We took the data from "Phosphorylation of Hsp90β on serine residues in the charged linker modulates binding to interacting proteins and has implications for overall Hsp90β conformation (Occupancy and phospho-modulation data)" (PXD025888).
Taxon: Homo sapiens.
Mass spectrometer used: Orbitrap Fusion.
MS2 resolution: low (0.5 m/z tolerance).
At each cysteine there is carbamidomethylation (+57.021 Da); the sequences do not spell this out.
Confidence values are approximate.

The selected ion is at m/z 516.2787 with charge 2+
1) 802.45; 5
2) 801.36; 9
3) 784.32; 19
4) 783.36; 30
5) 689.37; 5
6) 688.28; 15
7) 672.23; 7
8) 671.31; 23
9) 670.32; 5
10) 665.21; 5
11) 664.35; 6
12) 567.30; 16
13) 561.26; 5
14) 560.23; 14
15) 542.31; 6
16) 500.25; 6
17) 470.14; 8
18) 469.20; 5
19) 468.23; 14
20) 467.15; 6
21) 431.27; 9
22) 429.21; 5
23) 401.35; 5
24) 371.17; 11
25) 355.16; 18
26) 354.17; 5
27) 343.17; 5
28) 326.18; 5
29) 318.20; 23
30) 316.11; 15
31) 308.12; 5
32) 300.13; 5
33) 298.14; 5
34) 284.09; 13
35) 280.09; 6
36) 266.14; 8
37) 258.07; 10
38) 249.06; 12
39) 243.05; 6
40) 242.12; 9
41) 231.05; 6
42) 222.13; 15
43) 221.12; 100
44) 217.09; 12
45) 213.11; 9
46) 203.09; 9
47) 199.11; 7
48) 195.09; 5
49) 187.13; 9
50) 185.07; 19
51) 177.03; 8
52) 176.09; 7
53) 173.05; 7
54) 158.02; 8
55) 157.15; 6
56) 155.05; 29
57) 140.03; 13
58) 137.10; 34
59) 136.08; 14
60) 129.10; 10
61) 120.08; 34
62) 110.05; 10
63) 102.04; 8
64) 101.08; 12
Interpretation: ETLQELYK(+8.01) (0.99)
Modified residues: a heavy SILAC label on K8; Error: +0.2 ppm; Matched intensity: 39%; Bonds covered: 6 of 7; From protein: RING-type E3 ubiquitin-protein ligase PPIL2 (PPIL2, Q13356); Protein's organism: Homo sapiens; Measured neutral mass: 1030.543 Da; Order not fixed by the main ion series: E1-T2
Labelled peaks:
- 155.05: y1
- 318.20: y2
- 431.27: y3
- 560.23: y4
- 688.28: y5
- 801.36: y6
- 401.35: y6^2
- 231.05: b2
- 137.10: y1-H2O
- 300.13: y2-H2O
- 542.31: y4-H2O
- 670.32: y5-H2O
- 671.31: y5-NH3
- 783.36: y6-H2O
- 213.11: b2-H2O
- 326.18: b3-H2O
- 203.09: a2
- 316.11: a3
- 136.08: imm Y
- 561.26: y4 iso1
- 672.23: y5-NH3 iso1
- 689.37: y5 iso1
- 784.32: y6-H2O iso1
- 802.45: y6 iso1